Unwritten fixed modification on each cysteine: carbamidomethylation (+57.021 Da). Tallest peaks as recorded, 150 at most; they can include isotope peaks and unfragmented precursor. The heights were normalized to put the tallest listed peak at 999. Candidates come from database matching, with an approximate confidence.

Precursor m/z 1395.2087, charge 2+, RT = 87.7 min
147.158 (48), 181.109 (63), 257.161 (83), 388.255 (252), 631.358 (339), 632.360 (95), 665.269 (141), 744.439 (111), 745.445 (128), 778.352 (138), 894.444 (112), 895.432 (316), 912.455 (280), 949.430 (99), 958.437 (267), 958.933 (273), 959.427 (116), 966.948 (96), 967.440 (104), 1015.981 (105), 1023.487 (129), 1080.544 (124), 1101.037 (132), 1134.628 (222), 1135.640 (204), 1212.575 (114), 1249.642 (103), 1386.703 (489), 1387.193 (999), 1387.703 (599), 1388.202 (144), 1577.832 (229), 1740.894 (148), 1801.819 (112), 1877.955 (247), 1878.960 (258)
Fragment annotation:
388.255	y3 +LQK
631.358	y5 +GW
744.439	y6 +L
1134.628	y9 +YNI
1577.832	y14
1740.894	y15 +Y
1877.955	y16 +H
912.455	b8
1212.575	b10 +HY
966.948	b17++
1023.487	b18++ +I
257.161	y2-H2O
894.444	b8-H2O
895.432	b8-NH3
1801.819	b16-NH3
958.437	b17-NH3++
632.360	y5 isotope
958.933	b17-NH3++ isotope
959.427	b17-NH3++ 2nd isotope
1135.640	y9 isotope
1878.960	y16 isotope
What it could be:
1. QEAHFSLVHYAGTVDYNILGWLQK: probable
Modifications: none
Monoisotopic mass: 2788.3973 Da
Mass error: +2.0 ppm
Neutral mass: 2788.403 Da
Order not fixed by the main ion series: Q1-V8, A11-D15, Y16-N17, G20-W21, L22-K24

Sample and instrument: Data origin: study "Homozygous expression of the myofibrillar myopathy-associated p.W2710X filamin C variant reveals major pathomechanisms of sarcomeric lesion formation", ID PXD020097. Sample organism: Mus musculus. Recorded for this sample: material: soleus muscle fiber sarcoplasm, laser-microdissected; extract: tryptic digest. Protein cleavage by trypsin. The instrument was Q Exactive.